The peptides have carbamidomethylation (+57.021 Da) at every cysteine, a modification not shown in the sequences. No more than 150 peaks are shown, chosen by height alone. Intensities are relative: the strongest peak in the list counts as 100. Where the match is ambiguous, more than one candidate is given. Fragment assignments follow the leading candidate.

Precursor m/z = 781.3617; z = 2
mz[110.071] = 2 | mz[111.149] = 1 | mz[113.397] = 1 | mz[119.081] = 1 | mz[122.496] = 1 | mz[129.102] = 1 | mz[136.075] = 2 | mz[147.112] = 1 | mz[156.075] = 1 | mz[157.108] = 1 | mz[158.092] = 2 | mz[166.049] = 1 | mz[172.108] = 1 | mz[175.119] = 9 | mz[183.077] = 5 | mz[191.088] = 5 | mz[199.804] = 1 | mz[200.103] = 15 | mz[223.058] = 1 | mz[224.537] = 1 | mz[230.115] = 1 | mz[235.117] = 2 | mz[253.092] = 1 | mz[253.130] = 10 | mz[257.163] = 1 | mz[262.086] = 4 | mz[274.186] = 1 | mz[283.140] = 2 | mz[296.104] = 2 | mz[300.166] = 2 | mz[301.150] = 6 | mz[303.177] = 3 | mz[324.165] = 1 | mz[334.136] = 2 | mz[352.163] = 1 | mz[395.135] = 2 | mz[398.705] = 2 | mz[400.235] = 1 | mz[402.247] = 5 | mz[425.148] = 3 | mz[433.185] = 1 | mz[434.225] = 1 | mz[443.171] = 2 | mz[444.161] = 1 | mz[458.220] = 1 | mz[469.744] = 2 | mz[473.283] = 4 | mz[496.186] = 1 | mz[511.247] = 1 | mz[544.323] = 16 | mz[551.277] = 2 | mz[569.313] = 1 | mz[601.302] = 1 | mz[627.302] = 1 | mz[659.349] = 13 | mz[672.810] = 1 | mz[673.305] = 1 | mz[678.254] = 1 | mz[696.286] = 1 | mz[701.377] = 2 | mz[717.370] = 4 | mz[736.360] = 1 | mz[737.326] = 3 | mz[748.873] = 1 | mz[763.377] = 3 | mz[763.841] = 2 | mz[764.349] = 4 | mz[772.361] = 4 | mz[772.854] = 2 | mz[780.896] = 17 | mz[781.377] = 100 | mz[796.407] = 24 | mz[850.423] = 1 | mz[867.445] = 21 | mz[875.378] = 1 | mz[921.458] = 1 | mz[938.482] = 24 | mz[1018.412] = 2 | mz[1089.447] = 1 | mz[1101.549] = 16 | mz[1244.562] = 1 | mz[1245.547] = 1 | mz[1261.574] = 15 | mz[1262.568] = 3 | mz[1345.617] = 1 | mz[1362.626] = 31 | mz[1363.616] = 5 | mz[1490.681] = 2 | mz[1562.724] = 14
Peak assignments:
175.119,y1 +R
274.186,y2 +V
402.247,y4 +GA
473.283,y5 +A
544.323,y6 +A
659.349,y7 +D
796.407,y8 +H
398.705,y8++
867.445,y9 +A
434.225,y9++
938.482,y10 +A
469.744,y10++
1101.549,y11 +Y
551.277,y11++
1261.574,y12 +C
1362.626,y13 +T
1490.681,y14 +Q
200.103,b2 +AQ
301.150,b3 +T
1018.412,b9
1089.447,b10 +A
157.108,y1-H2O
158.092,y1-NH3
257.163,y2-NH3
850.423,y9-NH3
921.458,y10-NH3
1244.562,y12-NH3
672.810,y13-H2O++
737.326,y14-NH3++
183.077,b2-NH3
283.140,b3-H2O
443.171,b4-H2O
444.161,b4-NH3
678.254,b6-NH3
172.108,a2
772.361,prec-H2O++
230.115,QT internal
253.092,HD internal
262.086,TC internal
425.148,TCY internal
496.186,TCYA internal
110.071,immonium H
136.075,immonium Y
673.305,y13-H2O++ M+1
1262.568,y12 M+1
Candidates, best first:
- AQTCYAAHDAAGAVR 0.99
Molecular formula: C64H100N22O22S
Matched intensity: 55%
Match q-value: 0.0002
Source protein: OtcR (otcR, A0A0C5CMX1)
Taxon: Streptomyces rimosus
Observed mass: 1560.709 Da
Order not shown by the fragments: G12-A13

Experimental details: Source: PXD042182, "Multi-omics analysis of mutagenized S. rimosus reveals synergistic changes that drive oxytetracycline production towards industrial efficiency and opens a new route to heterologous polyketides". Origin (species): Streptomyces rimosus subsp. rimosus. Recorded for this sample: material: cells. Digest: trypsin. Data acquired on Q Exactive HF. Note that fragments of known charge are reported as if singly charged.